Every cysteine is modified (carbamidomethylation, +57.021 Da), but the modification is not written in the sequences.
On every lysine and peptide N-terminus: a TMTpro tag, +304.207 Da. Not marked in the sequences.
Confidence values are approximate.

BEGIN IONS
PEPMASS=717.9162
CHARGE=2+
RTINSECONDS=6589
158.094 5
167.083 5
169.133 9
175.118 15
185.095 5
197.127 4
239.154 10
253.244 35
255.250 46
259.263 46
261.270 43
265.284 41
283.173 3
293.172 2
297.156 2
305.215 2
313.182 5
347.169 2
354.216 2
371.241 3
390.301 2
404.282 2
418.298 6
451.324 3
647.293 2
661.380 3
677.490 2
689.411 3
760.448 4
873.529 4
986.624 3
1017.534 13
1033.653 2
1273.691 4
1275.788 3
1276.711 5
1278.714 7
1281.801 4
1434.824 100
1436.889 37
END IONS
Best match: LPSSFVEPVR - fairly high, 90%
Mods: only the fixed ones
Molecular formula: C60[13C]7H108N14[15N]2O18
Theoretical neutral mass: 1433.8203 Da
Error: -1.7 ppm
Matched intensity: 31%
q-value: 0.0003
Measured neutral mass: 1433.818 Da
Residues whose order the peaks leave open: P2-S4, F5-E7, P8-V9
What each peak is: [(158.09, "y1-NH3"), (175.12, "y1"), (305.22, "tag ion"), (354.22, "y3-NH3"), (371.24, "y3"), (390.30, "a1"), (418.30, "b1"), (689.41, "b4"), (1017.53, "y9"), (1434.82, "prec")]

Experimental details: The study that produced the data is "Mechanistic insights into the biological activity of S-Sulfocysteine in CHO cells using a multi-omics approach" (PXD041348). Sample species: Cricetulus griseus. Digestion of the proteins employed trypsin. Acquisition was done on timsTOF Pro.